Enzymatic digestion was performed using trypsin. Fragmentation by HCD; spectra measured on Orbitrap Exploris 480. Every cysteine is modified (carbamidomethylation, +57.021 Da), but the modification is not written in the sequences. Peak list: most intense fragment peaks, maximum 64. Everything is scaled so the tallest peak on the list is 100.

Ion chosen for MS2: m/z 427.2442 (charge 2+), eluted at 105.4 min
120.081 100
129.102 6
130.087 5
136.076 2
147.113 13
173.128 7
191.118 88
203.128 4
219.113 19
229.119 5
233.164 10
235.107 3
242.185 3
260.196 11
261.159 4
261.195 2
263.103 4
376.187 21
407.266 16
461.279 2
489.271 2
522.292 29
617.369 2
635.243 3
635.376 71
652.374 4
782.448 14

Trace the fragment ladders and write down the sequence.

In neutral form, the 2+ precursor at m/z 427.2442 has a mass of 852.474 Da.

Stepping through the y ions from the C-terminus, beginning from water plus a proton (19.018):
y1 147.113: +128.095 = K
y2 260.196: +113.083 = L/I
y3 407.266: +147.070 = F
y4 522.292: +115.026 = D
y5 635.376: +113.084 = L/I
y6 782.448: +147.072 = F
Remaining mass between the last y ion and MH+: 71.03 = A

Peptide matched to the spectrum: AFIDFLK, computed mass 852.475 Da. The steps do not tell L from I, so the letters chosen there are not shown by the ladders.

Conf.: 90%
Other candidates: AFLDFLK (prob. 10%)
Matched peaks, assuming the first:
m/z 120.08: imm F
m/z 129.10: y1-H2O
m/z 130.09: y1-NH3
m/z 147.11: y1
m/z 191.12: a2
m/z 219.11: b2
m/z 229.12: internal ID
m/z 233.16: internal FI-CO
m/z 235.11: internal DF-CO
m/z 242.19: y2-H2O
m/z 260.20: y2
m/z 261.16: internal FI
m/z 263.10: internal DF
m/z 376.19: internal FID
m/z 407.27: y3
m/z 489.27: internal IDFL
m/z 522.29: y4
m/z 617.37: y5-H2O
m/z 635.38: y5
m/z 782.45: y6